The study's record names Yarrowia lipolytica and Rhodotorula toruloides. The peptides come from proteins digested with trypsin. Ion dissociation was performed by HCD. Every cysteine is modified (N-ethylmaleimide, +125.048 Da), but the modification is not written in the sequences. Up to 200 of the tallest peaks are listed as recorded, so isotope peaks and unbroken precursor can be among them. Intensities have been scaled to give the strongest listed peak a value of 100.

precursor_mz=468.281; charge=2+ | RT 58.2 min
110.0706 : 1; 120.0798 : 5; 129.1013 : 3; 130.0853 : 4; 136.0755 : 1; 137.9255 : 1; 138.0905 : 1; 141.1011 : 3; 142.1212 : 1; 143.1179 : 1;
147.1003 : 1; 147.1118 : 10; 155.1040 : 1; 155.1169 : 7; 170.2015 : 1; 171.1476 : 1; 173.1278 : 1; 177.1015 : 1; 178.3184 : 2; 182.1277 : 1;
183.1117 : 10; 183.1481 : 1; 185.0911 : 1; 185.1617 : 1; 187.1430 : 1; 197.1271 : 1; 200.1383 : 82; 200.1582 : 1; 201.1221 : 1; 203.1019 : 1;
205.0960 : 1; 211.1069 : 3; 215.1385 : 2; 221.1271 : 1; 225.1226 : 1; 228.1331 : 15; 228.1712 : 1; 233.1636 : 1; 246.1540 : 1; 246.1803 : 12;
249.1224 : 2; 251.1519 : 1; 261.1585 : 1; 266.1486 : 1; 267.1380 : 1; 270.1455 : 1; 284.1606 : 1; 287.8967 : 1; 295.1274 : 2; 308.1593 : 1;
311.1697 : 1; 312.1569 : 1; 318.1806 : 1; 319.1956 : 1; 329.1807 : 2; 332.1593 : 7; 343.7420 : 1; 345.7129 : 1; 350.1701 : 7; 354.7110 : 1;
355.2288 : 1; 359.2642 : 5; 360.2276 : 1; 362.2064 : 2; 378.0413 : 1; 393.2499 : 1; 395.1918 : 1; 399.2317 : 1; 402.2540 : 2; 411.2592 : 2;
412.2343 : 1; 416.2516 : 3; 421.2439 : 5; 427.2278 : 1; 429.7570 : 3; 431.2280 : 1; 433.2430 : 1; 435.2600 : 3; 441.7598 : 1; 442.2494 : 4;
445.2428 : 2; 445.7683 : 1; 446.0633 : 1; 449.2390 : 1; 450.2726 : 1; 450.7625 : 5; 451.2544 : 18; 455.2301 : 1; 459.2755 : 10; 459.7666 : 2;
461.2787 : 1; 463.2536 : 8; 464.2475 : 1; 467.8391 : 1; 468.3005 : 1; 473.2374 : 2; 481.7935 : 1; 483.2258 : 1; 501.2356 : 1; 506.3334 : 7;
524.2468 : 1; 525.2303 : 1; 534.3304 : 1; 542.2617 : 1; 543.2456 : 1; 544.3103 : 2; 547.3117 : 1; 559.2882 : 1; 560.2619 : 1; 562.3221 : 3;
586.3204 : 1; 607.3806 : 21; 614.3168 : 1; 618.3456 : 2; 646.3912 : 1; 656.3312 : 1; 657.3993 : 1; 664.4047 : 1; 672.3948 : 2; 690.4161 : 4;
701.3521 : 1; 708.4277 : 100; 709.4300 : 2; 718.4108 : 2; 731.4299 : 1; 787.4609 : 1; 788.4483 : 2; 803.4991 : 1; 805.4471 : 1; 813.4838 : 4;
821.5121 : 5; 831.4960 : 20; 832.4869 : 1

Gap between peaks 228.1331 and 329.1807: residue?
It works out to 101.0476, which fits threonine (T) (residue mass 101.0477).

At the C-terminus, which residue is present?
Lysine, i.e. K.

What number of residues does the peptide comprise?
8 residues long.

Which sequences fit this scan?
NLTTFIVK
Match confidence: 99%

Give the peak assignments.
147.1118 y1+, 246.1803 y2+, 359.2642 y3+, 506.3334 y4+, 607.3806 y5+, 708.4277 y6+, 821.5121 y7+, 411.2592 y7++, 228.1331 b2+, 329.1807 b3+, 129.1013 y1-H2O+, 130.0853 y1-NH3+, 228.1712 y2-H2O+, 690.4161 y6-H2O+, 345.7129 y6-H2O++, 803.4991 y7-H2O+, 402.2540 y7-H2O++, 211.1069 b2-NH3+, 311.1697 b3-H2O+, 312.1569 b3-NH3+, 559.2882 b5-H2O+, 200.1383 a2+, 459.2755 prec-H2O++, 459.7666 prec-NH3++, 185.0911 internal TT-H2O, 187.1430 internal LT-CO, 197.1271 internal LT-H2O, 203.1019 internal TT, 215.1385 internal LT, 221.1271 internal TF-CO, 233.1636 internal FI-CO, 249.1224 internal TF, 261.1585 internal FI, 332.1593 internal TTF-H2O, 350.1701 internal TTF, 360.2276 internal FIV, 362.2064 internal TFI, 463.2536 internal LTTF, 120.0798 imm. F, 709.4300 y6+ M+1

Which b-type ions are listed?
b2 and b3.

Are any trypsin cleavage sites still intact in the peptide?
No, none.

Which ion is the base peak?
Identity of m/z 708.4277: y6+ - the last 6 residues (TTFIVK), charge 1+.

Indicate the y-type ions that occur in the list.
y1, y2, y3, y4, y5, y6 and y7.